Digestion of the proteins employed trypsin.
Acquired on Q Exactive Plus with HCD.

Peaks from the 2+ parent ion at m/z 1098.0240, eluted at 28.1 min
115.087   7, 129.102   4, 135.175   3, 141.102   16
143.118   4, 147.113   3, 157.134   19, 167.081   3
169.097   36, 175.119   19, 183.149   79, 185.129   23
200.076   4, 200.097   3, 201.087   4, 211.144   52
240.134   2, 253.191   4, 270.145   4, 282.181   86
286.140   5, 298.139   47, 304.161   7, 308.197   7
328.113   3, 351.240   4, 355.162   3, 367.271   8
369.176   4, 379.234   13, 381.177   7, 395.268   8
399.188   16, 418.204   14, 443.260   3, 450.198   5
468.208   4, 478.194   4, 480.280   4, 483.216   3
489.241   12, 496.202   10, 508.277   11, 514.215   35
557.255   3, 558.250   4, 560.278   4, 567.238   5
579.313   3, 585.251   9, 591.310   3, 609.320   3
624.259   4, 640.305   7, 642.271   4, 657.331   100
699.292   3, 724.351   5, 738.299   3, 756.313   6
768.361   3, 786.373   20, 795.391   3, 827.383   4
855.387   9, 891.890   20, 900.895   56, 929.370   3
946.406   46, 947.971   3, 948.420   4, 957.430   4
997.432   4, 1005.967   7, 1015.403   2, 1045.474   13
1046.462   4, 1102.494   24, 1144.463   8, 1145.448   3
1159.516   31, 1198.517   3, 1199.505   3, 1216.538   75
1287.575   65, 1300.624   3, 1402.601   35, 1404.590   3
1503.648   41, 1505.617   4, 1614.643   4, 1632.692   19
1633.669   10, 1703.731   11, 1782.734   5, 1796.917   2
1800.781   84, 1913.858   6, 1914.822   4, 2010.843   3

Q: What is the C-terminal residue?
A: R, arginine.

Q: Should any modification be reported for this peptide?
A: Yes, record carbamidomethylation on C15.

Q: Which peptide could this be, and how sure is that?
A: ALPLPAETDAGGGVC[Carbamidomethyl]EPAANER
Chance of being right: 0.99

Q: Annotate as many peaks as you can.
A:
m/z 657.331: y6
m/z 282.181: b3
m/z 1800.781: y18
m/z 183.149: int LP-28
m/z 1216.538: y12
m/z 1287.575: y13
m/z 900.895: y18(2+)
m/z 211.144: int LP
m/z 298.139: int PAE
m/z 946.406: y8
m/z 1503.648: y15
m/z 169.097: int PA
m/z 514.215: int PAETD
m/z 1402.601: y14
m/z 1159.516: y11
m/z 1102.494: y10
m/z 185.129: b2
m/z 786.373: y7
m/z 891.890: y18-18(2+)
m/z 1632.692: y16
m/z 157.134: a2
m/z 175.119: y1
m/z 399.188: int PAET
m/z 141.102: int PA-28
m/z 418.204: y3
m/z 379.234: int PLPA
m/z 1045.474: y9
m/z 489.241: y4
m/z 1703.731: y17
m/z 508.277: int PLPAE
m/z 585.251: int PAETDA
m/z 395.268: b4
m/z 367.271: a4
m/z 304.161: y2
m/z 640.305: y6-17
m/z 308.197: int PLP
m/z 1005.967: y20(2+)
m/z 1913.858: y19
m/z 957.430: y19(2+)
m/z 201.087: int AE
m/z 369.176: int EPAA
m/z 560.278: y5
m/z 609.320: int PLPAET
m/z 929.370: y8-17
m/z 1199.505: y12-17
m/z 1198.517: y12-18
m/z 768.361: y7-18
m/z 483.216: int PAANE
m/z 240.134: int PAA